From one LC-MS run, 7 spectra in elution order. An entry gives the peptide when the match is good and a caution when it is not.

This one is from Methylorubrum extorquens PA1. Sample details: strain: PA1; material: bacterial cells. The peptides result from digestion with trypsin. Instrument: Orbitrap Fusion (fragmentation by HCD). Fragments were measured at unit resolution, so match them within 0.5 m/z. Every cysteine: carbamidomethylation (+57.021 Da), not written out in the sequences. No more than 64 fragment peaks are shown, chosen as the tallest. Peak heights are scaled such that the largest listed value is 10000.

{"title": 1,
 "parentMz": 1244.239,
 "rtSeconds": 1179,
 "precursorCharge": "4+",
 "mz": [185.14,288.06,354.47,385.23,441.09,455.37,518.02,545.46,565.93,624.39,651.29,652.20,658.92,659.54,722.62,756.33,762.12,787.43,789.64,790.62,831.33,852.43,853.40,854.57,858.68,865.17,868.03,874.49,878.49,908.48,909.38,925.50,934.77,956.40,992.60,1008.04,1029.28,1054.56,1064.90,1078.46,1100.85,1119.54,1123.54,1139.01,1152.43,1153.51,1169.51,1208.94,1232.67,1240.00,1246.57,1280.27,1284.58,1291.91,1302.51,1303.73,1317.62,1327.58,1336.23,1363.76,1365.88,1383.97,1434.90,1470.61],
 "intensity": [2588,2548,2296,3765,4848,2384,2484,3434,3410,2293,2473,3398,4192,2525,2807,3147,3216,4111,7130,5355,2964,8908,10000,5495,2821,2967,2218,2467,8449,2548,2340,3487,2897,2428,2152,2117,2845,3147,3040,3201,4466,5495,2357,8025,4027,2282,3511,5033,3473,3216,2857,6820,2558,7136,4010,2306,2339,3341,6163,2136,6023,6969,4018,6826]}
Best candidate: unknown

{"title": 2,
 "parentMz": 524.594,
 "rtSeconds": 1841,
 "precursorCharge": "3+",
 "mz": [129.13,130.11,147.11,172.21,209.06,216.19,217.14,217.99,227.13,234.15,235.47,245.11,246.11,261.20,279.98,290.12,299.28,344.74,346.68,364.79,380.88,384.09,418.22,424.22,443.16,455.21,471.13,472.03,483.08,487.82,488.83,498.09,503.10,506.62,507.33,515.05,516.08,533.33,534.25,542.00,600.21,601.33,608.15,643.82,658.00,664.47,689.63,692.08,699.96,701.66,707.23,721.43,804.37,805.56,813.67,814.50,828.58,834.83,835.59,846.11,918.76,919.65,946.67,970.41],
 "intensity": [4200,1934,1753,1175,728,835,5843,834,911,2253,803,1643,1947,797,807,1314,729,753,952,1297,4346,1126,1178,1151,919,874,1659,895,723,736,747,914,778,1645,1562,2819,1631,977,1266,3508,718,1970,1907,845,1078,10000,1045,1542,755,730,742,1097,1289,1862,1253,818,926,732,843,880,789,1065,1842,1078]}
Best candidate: no reliable match

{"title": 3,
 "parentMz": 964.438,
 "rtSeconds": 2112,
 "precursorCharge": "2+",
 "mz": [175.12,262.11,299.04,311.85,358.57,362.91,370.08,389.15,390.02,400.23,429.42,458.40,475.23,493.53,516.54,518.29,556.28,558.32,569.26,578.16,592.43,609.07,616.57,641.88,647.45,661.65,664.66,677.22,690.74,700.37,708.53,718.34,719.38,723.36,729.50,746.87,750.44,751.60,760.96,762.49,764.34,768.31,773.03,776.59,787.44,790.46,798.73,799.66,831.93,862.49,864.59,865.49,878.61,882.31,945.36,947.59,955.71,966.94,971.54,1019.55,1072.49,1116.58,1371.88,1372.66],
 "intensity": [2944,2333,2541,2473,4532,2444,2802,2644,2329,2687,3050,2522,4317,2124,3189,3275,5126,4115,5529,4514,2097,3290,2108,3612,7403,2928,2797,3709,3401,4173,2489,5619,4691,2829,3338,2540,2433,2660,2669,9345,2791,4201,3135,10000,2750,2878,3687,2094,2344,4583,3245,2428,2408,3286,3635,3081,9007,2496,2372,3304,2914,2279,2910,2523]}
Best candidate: no reliable match

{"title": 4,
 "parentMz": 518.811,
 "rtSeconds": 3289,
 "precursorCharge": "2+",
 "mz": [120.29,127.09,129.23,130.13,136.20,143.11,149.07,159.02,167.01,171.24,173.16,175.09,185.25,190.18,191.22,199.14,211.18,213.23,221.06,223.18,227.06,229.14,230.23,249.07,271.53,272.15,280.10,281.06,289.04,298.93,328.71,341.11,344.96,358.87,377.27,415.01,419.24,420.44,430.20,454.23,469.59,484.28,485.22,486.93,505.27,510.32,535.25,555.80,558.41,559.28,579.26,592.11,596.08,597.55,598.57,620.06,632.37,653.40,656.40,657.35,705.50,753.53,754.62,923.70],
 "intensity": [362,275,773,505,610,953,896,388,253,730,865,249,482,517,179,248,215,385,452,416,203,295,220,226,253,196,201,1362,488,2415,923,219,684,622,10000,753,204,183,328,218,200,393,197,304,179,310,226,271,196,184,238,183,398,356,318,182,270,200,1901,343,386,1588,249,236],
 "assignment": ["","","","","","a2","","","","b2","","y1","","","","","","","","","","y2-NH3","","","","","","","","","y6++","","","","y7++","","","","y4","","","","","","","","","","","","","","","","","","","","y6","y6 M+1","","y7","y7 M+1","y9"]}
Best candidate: IGLPPEALAR (0.98)
Mods: none
Monoisotopic mass: 1035.6077 Da
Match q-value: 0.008
Protein: Anthranilate phosphoribosyltransferase (trpD, A9W900)

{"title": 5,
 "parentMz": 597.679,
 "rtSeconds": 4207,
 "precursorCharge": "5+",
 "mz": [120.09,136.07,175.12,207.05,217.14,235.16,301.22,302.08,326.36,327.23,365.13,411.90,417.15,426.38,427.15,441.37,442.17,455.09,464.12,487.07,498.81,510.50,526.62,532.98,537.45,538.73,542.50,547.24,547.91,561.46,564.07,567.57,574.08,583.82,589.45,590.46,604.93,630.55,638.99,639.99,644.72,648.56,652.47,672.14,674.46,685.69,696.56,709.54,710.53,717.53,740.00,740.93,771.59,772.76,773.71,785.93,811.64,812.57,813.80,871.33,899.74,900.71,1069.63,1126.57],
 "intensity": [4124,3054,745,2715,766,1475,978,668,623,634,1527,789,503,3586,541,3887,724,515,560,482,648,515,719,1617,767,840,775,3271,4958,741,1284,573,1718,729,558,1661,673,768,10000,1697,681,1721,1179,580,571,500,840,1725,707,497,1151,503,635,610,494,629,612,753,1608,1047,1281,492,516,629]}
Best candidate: no peptide assigned

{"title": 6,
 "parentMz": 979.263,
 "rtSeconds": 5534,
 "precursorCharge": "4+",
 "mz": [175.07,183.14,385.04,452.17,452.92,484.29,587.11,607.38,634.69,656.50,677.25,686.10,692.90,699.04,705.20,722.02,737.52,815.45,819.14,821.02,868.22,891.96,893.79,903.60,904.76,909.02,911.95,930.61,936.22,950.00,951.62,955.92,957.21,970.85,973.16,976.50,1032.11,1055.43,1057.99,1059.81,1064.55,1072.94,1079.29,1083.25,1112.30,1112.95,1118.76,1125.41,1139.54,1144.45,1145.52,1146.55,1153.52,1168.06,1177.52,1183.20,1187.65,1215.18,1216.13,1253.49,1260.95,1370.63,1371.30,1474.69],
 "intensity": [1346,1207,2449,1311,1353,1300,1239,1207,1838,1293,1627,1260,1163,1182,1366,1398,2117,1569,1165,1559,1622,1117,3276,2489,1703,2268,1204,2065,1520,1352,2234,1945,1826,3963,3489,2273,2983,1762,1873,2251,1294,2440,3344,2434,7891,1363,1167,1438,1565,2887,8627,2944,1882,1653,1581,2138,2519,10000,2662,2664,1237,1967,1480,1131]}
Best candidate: no confident match

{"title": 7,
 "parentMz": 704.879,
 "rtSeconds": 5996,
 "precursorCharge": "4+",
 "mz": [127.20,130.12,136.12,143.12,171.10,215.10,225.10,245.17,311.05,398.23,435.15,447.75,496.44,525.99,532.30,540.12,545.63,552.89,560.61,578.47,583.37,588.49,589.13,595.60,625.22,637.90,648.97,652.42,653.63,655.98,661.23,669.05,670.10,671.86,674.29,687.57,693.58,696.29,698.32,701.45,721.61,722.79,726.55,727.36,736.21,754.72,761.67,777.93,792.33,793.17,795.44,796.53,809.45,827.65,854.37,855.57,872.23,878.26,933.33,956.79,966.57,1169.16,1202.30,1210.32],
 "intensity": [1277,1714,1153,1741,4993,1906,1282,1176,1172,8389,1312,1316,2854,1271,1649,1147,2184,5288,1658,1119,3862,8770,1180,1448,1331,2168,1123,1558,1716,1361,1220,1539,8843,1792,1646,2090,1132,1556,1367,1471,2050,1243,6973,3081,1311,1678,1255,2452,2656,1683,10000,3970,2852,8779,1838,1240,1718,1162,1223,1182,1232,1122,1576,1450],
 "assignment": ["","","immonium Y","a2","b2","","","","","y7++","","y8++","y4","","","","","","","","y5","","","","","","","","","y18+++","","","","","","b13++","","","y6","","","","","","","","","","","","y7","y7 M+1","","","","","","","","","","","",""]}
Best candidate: GLVPPWTTTAVHLAYLMAVPDSHIAR (0.90)
Mods: none
Monoisotopic mass: 2815.4843 Da
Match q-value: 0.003